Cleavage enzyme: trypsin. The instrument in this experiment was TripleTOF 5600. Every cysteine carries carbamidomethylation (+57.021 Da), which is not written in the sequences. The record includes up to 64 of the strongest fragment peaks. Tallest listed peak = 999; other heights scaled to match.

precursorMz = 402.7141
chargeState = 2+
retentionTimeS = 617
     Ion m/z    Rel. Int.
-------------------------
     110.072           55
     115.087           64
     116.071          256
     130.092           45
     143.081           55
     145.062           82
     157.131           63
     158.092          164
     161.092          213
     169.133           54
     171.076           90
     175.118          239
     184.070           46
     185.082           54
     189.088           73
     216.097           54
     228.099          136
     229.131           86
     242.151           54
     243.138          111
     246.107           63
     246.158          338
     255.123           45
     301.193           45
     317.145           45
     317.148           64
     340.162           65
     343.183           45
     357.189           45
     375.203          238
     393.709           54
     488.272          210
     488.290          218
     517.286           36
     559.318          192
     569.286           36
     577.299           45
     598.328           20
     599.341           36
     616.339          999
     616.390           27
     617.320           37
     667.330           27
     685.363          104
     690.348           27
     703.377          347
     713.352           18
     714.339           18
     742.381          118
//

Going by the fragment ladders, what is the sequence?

The 2+ precursor ion, m/z 402.7141, has neutral mass 803.414 Da.

y series, read from the C-terminus, beginning at water plus a proton (19.018):
y1 175.118: +156.100 = R
y2 246.158: +71.040 = A
y3 375.203: +129.045 = E
y4 488.290: +113.087 = L/I
y5 559.318: +71.028 = A
y6 616.339: +57.021 = G
y7 703.377: +87.038 = S
Taking the last y ion from MH+ leaves 101.04 = T

Reading the b ions from the N-terminus, with a proton (1.007) as the start:
b2 189.088: +188.081 = perhaps G + M, or S + T (order unknown)
b3 246.107: +57.019 = G
b4 317.145: +71.038 = A

Match: TSGAIEAR, calculated mass 803.414 Da. The ladders do not distinguish L from I.

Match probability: 99%
Peak assignments: 616.339 -> y6, 703.377 -> y7, 246.158 -> y2, 175.118 -> y1, 375.203 -> y3, 488.290 -> y4, 161.092 -> a2, 559.318 -> y5, 158.092 -> y1-NH3, 228.099 -> b3-H2O, 243.138 -> IE internal, 685.363 -> y7-H2O, 171.076 -> b2-H2O, 229.131 -> y2-NH3, 145.062 -> SG internal, 189.088 -> b2, 246.107 -> b3, 242.151 -> GAI internal, 393.709 -> p-H2O^2+, 216.097 -> SGA internal, 343.183 -> y7-H2O^2+, 317.145 -> b4, 357.189 -> y3-H2O, 598.328 -> y6-H2O